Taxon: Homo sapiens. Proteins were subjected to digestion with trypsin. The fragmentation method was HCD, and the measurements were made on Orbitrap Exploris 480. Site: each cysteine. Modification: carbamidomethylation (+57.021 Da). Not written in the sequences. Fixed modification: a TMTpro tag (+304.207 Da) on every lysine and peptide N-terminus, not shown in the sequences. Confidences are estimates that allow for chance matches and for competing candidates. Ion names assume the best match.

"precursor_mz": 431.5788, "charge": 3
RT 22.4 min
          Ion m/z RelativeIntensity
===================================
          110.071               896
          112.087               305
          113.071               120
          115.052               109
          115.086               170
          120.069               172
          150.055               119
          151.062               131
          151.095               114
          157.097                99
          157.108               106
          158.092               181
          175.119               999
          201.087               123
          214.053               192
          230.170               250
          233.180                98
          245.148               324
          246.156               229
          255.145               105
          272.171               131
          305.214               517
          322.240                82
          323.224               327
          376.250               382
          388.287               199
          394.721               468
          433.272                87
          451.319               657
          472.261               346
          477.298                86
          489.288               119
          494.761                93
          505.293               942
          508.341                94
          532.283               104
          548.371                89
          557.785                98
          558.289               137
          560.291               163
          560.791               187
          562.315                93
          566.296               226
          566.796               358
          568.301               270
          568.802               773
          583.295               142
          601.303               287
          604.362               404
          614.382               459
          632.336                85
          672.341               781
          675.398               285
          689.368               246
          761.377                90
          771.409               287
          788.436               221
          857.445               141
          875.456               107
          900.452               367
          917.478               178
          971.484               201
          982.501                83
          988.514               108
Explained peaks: 175.119 y1 +R, 246.156 y2 +A, 489.288 y4 +SR, 245.148 y4++, 689.368 y6 +AE, 788.436 y7 +V, 394.721 y7++, 917.478 y8 +E, 376.250 b1 +A, 505.293 b2 +E, 604.362 b3 +V, 675.398 b4 +A, 157.108 y1-H2O, 158.092 y1-NH3, 472.261 y4-NH3, 601.303 y5-NH3, 672.341 y6-NH3, 771.409 y7-NH3, 900.452 y8-NH3, 477.298 a2, 201.087 internal AE, 112.087 Imm-R-NH3, 305.214 intact tag
Peptide matches:
1) AEVAESRAR, confident, 99%
Modifications: only the fixed ones
Formula: C47[13C]7H94N16[15N]2O18
Monoisotopic mass: 1291.7169 Da
Error: -1.8 ppm
Bond coverage: 7 of 8
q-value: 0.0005
Order not fixed by the main ion series: S6-R7